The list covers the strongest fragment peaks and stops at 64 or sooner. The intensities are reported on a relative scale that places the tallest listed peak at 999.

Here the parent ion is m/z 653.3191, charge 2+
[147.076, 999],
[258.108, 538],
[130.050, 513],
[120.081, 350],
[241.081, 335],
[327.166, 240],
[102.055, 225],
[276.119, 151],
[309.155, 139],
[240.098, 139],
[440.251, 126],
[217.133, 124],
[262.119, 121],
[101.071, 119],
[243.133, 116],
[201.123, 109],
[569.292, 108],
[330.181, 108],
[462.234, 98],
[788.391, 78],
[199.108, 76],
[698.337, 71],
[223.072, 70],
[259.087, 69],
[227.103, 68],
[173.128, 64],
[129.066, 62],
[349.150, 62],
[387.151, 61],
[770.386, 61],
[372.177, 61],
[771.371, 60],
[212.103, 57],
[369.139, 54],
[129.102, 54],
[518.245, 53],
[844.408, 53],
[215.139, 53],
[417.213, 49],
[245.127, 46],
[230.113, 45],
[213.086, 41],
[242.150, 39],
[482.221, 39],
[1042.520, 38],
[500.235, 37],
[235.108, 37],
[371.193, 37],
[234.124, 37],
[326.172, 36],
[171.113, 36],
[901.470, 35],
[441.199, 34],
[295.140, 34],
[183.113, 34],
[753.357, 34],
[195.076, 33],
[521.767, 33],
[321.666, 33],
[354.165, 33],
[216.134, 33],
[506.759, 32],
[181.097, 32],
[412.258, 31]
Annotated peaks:
147.076  y(1)
276.119  y(2)
518.245  y(4)
844.408  y(7)
201.123  b(2)
462.234  b(4)
788.391  b(7)
901.470  b(8)
129.066  y(1)-18
130.050  y(1)-17
258.108  y(2)-18
387.151  y(3)-18
500.235  y(4)-18
183.113  b(2)-18
330.181  b(3)-18
770.386  b(7)-18
771.371  b(7)-17
173.128  a(2)
171.113  int. PT-28
181.097  int. PT-18
199.108  int. PT
212.103  int. NP
215.139  int. LE-28
230.113  int. TQ
234.124  int. FN-28
235.108  int. SF
242.150  int. QL
243.133  int. LE
262.119  int. FN
309.155  int. PTQ-18
327.166  int. PTQ
349.150  int. SFN
354.165  int. LEE-18
371.193  int. QLE
372.177  int. LEE
440.251  int. PTQL
569.292  int. PTQLE
698.337  int. PTQLEE
101.071  immonium Q
102.055  immonium E
120.081  immonium F
Ranking:
#1 LSFNPTQLEEQ 99%
Elemental formula: C57H88N14O21; Monoisotopic mass: 1304.6248 Da; Precursor mass error: -0.9 ppm; Measured neutral mass: 1304.624 Da

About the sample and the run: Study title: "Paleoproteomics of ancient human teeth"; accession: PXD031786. Organism: Homo sapiens. Protease for the digest: trypsin. The experiment used Orbitrap Exploris 480 as its mass spectrometer.